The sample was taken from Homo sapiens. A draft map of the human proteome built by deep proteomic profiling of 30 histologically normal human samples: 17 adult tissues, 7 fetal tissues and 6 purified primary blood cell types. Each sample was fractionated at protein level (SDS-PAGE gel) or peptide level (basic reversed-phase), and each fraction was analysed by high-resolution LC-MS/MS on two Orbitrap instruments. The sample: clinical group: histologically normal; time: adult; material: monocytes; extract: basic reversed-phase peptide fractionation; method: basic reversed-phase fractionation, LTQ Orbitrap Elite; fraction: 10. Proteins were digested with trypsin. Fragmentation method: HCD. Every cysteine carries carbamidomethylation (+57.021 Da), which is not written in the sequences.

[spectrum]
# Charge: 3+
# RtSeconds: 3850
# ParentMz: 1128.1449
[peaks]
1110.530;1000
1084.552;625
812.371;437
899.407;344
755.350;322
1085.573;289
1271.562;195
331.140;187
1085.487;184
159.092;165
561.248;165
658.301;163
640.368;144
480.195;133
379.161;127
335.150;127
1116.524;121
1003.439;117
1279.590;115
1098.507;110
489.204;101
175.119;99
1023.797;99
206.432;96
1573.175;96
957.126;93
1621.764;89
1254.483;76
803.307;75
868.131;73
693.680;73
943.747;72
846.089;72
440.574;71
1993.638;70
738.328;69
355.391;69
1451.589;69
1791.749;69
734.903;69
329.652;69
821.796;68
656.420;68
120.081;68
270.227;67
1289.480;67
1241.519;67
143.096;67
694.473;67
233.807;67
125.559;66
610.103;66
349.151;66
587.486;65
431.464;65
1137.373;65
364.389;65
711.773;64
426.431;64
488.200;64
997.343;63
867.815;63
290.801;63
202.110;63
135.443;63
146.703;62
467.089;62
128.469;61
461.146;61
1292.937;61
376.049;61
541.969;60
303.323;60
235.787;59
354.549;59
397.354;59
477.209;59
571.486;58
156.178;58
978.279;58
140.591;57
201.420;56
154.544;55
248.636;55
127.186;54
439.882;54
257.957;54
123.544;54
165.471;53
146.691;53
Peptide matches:
1. (carb)-GFTMIGEHSIYCTVNNDEGEWSGPPPECR: 99%
Modifications: carbamylation on the N-terminus
Chemical formula: C143H208N40O50S3
Monoisotopic mass: 3381.4125 Da
Precursor error: +0.1 ppm
Organism: Homo sapiens
Fragment matches: {"120.081": "immonium F", "159.092": "immonium W", "175.119": "y1", "329.652": "y5++", "331.140": "b3-H2O", "335.150": "y2", "349.151": "b3", "480.195": "b4", "561.248": "y4", "658.301": "y5", "738.328": "y6-NH3", "755.350": "y6", "812.371": "y7", "899.407": "y8", "1003.439": "b9", "1085.487": "y9", "1098.507": "b10-H2O", "1116.524": "b10", "1271.562": "y11", "1279.590": "b11", "1451.589": "b26-NH3++"}